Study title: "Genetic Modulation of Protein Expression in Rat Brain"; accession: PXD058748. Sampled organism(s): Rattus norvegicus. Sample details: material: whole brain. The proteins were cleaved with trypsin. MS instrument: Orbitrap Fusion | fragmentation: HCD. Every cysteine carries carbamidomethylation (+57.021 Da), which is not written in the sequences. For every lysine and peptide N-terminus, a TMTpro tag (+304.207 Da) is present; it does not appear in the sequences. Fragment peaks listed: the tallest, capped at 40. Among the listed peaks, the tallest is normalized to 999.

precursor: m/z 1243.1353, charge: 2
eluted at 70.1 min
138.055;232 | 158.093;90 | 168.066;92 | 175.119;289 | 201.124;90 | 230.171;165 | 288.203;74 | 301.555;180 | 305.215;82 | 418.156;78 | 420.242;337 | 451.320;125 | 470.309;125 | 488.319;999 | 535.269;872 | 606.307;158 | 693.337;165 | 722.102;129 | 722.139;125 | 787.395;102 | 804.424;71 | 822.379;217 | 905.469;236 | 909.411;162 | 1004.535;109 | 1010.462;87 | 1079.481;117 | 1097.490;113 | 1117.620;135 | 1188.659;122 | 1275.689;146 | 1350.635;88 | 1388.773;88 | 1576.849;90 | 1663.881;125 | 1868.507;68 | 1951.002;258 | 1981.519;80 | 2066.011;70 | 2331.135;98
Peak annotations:
mz,ion
175.12,y1 +R
288.20,y2 +L
488.32,y4 +LS
804.42,y7 +NSD
905.47,y8 +T
1004.54,y9 +V
1117.62,y10 +L
1188.66,y11 +A
1275.69,y12 +S
1388.77,y13 +L
1576.85,y15 +TS
1663.88,y16 +S
1951.00,y19 +ASE
2066.01,y20 +D
420.24,b1 +D
535.27,b2 +D
606.31,b3 +A
693.34,b4 +S
822.38,b5 +E
909.41,b6 +S
1010.46,b7 +T
1097.49,b8 +S
158.09,y1-NH3
470.31,y4-H2O
787.40,y7-NH3
1079.48,b8-H2O
1350.64,b11-H2O
201.12,internal SL
418.16,internal TNSD
305.22,intact tag
Call: DDASESTSLSALVTNSDLSLR
Probability: 99%
Modifications: only the fixed ones; Elemental formula: C96[13C]7H174N26[15N]2O42; Calculated mass: 2484.2516 Da; Cleavages seen: 17 of 20; From protein: FGFR1 oncogene partner 2 homolog (Fgfr1op2, Q6TA25); Taxon: Rattus norvegicus; Measured neutral mass: 2484.256 Da; Residues whose order the peaks leave open: N15-D17, L18-S19